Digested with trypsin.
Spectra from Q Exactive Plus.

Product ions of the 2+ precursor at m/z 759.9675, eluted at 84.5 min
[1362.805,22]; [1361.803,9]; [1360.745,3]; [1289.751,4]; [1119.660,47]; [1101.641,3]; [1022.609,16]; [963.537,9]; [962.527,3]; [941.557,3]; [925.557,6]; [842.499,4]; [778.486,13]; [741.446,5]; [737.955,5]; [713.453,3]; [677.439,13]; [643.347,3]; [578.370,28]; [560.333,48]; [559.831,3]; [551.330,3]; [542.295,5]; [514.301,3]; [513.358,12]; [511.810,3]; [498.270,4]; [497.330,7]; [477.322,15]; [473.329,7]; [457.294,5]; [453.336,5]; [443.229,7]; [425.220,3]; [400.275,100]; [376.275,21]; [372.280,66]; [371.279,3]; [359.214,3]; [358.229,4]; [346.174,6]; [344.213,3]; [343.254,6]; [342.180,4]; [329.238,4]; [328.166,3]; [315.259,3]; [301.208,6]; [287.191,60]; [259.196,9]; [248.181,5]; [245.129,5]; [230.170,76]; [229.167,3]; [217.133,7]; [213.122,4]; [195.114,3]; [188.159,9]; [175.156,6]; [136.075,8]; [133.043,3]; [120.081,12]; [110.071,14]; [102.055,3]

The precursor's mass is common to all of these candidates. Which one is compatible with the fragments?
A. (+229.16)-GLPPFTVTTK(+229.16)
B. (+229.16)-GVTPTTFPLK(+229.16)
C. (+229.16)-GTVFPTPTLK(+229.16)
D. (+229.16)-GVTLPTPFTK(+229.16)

Candidate A. Series b and y, matched ions: 16 for A, 2 for B, 2 for C and 3 for D.

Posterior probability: 0.99
Peak assignments:
120.08 immonium F
195.11 int(PP)
217.13 int(PF-CO)
230.17 cleaved tag
245.13 int(PF)
259.20 a1
287.19 b1
328.17 int(PFT-H2O)
342.18 int(PPF)
346.17 int(PFT)
372.28 a2
376.28 y1
400.28 b2
443.23 int(PPFT)
477.32 y2
497.33 b3
511.81 y7++
542.30 int(PPFTV)
551.33 y8-H2O++
560.33 y8++
578.37 y3
643.35 int(PPFTVT)
677.44 y4
713.45 a5
741.45 b5
778.49 y5
842.50 b6
925.56 y6
941.56 b7
1022.61 y7
1101.64 y8-H2O
1119.66 y8